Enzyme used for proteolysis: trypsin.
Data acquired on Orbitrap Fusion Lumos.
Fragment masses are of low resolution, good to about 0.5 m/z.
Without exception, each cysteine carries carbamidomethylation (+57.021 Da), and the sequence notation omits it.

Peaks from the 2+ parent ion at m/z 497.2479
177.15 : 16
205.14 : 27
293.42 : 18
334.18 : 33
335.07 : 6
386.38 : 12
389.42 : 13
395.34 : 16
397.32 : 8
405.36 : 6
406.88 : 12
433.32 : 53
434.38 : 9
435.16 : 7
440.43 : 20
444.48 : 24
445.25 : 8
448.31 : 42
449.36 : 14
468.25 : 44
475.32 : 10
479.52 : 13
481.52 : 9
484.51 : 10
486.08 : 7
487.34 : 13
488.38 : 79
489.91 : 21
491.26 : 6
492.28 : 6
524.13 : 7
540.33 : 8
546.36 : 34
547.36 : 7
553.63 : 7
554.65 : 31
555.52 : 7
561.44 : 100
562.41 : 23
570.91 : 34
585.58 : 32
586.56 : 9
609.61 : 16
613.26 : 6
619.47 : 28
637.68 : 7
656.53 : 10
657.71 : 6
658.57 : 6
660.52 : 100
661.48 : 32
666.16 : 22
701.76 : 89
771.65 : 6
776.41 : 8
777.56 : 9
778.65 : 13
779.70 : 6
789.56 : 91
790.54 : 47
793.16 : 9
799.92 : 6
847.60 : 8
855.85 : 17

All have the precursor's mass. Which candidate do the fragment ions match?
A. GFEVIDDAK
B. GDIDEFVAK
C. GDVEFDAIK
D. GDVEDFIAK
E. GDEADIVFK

Option A. Matches among the b and y ions: 12 for A, 3 for B, 2 for C, 3 for D and 3 for E.

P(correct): 99%
Assigned peaks:
448.31  y4
561.44  y5 +I
660.52  y6 +V
789.56  y7 +E
395.34  y7(2+)
205.14  b2 +GF
334.18  b3 +E
433.32  b4 +V
546.36  b5 +I
776.41  b7 +DD
847.60  b8 +A
177.15  a2
405.36  a4
488.38  p-H2O(2+)
434.38  b4 isotope
449.36  y4 isotope
547.36  b5 isotope
562.41  y5 isotope
790.54  y7 isotope